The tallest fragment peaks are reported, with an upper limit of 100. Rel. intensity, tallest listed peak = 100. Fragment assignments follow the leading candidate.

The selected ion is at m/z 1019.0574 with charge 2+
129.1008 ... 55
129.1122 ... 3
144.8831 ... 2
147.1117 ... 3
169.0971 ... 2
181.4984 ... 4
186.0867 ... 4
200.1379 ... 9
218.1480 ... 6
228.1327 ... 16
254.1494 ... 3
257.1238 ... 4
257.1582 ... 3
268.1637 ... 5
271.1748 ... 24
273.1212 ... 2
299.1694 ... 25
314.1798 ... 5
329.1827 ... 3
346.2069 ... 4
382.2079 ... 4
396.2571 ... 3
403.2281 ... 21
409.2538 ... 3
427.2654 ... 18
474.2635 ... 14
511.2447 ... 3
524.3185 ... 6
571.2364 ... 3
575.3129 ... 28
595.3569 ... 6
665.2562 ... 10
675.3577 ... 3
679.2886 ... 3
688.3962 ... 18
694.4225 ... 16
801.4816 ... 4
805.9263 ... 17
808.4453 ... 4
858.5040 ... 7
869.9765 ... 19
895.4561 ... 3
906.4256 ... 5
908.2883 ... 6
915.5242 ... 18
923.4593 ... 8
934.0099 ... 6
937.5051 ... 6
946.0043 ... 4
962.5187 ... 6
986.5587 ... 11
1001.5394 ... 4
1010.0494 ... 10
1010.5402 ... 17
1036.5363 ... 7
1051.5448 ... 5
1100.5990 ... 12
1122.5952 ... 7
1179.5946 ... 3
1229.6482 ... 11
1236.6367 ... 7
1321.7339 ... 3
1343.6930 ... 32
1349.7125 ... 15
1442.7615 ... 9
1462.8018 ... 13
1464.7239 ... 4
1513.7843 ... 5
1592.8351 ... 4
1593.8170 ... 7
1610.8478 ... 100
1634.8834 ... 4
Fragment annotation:
- y1, 147.1117
- y2, 218.1480
- y3, 346.2069
- y4, 403.2281
- y5, 474.2635
- y6, 575.3129
- y7, 688.3962
- y8, 801.4816
- y9, 858.5040
- y10, 915.5242
- y11, 986.5587
- y12, 1100.5990
- y13, 1229.6482
- y14, 1343.6930
- y15, 1442.7615
- y16, 1513.7843
- y17, 1610.8478
- y17^2, 805.9263
- y18^2, 869.9765
- y20^2, 934.0099
- y21^2, 962.5187
- b3, 228.1327
- b4, 299.1694
- b5, 427.2654
- b6, 524.3185
- b7, 595.3569
- b8, 694.4225
- b10, 937.5051
- b11, 1051.5448
- b12, 1122.5952
- b13, 1179.5946
- b14, 1236.6367
- b15, 1349.7125
- b15^2, 675.3577
- b16, 1462.8018
- b18, 1634.8834
- b21^2, 946.0043
- y1-H2O, 129.1008
- y3-NH3, 329.1827
- y17-H2O, 1592.8351
- y17-NH3, 1593.8170
- b5-H2O, 409.2538
- a3, 200.1379
- a4, 271.1748
- p-H2O^2, 1010.0494
- p-NH3^2, 1010.5402
- internal-PA, 169.0971
- internal-NA, 186.0867
- internal-AGQ, 257.1238
- internal-GAK, 257.1582
- internal-PAV, 268.1637
- internal-GGAK, 314.1798
- internal-PAVN, 382.2079
- internal-KPAV, 396.2571
Peptide matches:
1. LGGAKPAVNENAGGIITAGQAK [almost certain]
Molecular formula: C87H149N27O29; Monoisotopic mass: 2036.1015 Da; Measured neutral mass: 2036.100 Da

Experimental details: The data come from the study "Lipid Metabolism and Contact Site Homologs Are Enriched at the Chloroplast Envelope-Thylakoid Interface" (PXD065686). The analysed material came from Lathyrus oleraceus. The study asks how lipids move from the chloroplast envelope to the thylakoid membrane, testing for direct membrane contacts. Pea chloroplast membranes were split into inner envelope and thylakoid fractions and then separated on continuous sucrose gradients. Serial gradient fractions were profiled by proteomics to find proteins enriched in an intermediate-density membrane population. The peptides come from proteins digested with trypsin. Spectra from Orbitrap Eclipse.